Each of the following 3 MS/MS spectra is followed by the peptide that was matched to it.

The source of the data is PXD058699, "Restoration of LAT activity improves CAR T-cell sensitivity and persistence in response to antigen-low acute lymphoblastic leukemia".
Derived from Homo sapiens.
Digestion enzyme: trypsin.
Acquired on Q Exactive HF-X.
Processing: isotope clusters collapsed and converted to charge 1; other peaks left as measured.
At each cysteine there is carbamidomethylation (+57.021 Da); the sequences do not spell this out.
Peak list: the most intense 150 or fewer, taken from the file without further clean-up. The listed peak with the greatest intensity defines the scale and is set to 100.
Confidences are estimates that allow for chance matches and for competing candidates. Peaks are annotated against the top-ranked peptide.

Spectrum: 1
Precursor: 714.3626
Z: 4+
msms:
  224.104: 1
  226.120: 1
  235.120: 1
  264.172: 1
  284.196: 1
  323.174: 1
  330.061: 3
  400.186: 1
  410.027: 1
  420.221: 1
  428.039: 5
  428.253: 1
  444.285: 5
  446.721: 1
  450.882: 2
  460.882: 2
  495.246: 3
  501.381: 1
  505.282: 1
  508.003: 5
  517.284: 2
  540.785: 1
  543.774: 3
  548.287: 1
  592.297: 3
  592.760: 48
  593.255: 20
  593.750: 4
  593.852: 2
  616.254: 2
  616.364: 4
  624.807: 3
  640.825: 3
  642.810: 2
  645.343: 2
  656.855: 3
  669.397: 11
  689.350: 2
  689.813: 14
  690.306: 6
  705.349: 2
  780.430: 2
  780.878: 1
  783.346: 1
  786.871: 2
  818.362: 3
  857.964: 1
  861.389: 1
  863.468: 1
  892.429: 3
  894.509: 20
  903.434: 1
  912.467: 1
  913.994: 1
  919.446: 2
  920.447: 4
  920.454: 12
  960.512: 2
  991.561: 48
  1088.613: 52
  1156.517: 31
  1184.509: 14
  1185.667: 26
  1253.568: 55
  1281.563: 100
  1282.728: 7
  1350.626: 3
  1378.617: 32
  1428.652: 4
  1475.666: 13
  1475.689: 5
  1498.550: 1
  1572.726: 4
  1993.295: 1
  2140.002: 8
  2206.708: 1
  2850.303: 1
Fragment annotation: PQ internal (226.120), PPQ internal (323.174), y4 (444.285), b8-H3PO4(2+) (446.721), b9-H3PO4(2+) (495.246), b10-H3PO4(2+) (543.774), PPQPQ internal (548.287), b11-H3PO4(2+) (592.297), b10(2+) (592.760), b12-H3PO4(2+) (640.825), y6 (669.397), b13-H3PO4(2+) (689.350), b12(2+) (689.813), y7-NH3 (780.430), b14(2+) (786.871), b8-H3PO4 (892.429), y8 (894.509), y9 (991.561), y10 (1088.613), a10 (1156.517), b10 (1184.509), y11 (1185.667), a11 (1253.568), b11 (1281.563), y12 (1282.728), a12 (1350.626), b12 (1378.617), b13 (1475.666), b14 (1572.726)
Peptide: VISHDRDS(+79.97)PPPPPPPPPPPQPQPSLK [fairly high] / VIS(+79.97)HDRDSPPPPPPPPPPPQPQPSLK [very low]
Modified residues: phosphorylation on S8
Backbone bonds with an ion: 11 of 25
From protein: Protein virilizer homolog (VIRMA, Q69YN4)

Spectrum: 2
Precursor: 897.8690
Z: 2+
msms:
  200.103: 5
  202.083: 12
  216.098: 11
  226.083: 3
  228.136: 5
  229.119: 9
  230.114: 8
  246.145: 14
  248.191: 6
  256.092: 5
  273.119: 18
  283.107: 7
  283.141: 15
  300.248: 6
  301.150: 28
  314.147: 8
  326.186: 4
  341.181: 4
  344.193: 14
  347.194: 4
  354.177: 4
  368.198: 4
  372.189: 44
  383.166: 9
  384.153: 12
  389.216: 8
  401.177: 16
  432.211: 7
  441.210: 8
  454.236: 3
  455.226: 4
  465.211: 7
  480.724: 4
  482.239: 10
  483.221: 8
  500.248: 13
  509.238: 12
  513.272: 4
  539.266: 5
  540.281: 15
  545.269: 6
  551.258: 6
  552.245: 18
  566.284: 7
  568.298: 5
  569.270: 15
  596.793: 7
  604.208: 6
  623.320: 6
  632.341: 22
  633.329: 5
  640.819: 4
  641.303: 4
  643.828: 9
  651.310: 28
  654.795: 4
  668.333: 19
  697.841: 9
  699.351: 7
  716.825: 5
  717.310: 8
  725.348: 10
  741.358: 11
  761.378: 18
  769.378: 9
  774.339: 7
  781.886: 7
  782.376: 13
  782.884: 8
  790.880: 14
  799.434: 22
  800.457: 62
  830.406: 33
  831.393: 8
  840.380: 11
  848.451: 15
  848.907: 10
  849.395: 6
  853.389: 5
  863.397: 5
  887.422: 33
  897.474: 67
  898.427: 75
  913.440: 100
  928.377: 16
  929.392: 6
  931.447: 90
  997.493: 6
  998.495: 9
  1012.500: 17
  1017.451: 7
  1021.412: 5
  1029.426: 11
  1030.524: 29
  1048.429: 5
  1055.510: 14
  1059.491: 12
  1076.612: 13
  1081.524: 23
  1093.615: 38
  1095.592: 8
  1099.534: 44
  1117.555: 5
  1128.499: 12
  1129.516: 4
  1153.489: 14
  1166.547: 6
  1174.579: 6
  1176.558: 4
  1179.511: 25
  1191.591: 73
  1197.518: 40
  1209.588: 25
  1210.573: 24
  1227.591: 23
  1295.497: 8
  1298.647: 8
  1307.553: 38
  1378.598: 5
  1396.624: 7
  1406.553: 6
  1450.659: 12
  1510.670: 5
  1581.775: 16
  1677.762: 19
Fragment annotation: y2-H2O (228.136), y2-NH3 (229.119), y2 (246.145), SNA internal (273.119), b3-H2O (283.141), b3 (301.150), NAQ internal (314.147), a4 (344.193), y3 (347.194), b4-H2O (354.177), b4 (372.189), SNAQ internal (401.177), b5-H2O (482.239), b5-NH3 (483.221), b5 (500.248), b6-H3PO4 (569.270), y5 (632.341), b7-H3PO4 (668.333), y6 (761.378), b8-H3PO4 (769.378), y7-H3PO4 (830.406), y7 (928.377), y8-H3PO4 (931.447), y8 (1029.426), y9-H3PO4 (1030.524), y9 (1128.499), y10-H3PO4 (1197.518), y10 (1295.497), y12-H3PO4 (1396.624), y13-H3PO4 (1510.670)
Peptide: VSNAQS(+79.97)VTS(+79.97)ERETNI [high]
Modified residues: phosphorylation on S6 and phosphorylation on S9
Backbone bonds with an ion: 10 of 14
From protein: Monocarboxylate transporter 2 (SLC16A7, O60669)

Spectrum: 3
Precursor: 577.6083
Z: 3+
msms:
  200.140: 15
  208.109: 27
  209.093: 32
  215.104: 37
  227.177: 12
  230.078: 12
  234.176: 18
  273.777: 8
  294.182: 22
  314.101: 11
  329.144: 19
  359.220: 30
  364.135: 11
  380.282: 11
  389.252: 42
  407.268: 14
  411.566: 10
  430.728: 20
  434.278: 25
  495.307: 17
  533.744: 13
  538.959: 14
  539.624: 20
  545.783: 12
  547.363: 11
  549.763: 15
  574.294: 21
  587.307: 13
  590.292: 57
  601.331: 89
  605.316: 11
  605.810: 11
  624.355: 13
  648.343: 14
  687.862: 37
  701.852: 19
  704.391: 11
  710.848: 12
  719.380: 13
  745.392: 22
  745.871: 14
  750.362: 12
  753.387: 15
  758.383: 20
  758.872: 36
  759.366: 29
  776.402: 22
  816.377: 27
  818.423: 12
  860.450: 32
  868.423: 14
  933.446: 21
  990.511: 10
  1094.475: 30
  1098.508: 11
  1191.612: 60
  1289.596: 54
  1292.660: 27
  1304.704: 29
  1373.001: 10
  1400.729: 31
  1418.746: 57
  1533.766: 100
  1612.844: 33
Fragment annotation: b2 (215.104), b3 (329.144), y3 (389.252), y9-H3PO4(2+) (545.783), y5 (601.331), y11(2+) (701.852), y12(2+) (758.872), y13(2+) (816.377), y10-H3PO4 (1191.612), y10 (1289.596), y11-H3PO4 (1304.704), y12-H3PO4 (1418.746), y13-H3PO4 (1533.766)
Peptide: VDNLTYRTS(+79.97)PDTLR [fairly high] / VDNLTYRT(+79.97)SPDTLR [very low]
Modified residues: phosphorylation on S9
Backbone bonds with an ion: 6 of 13
From protein: Serine/arginine-rich splicing factor 2 (SRSF2, Q01130)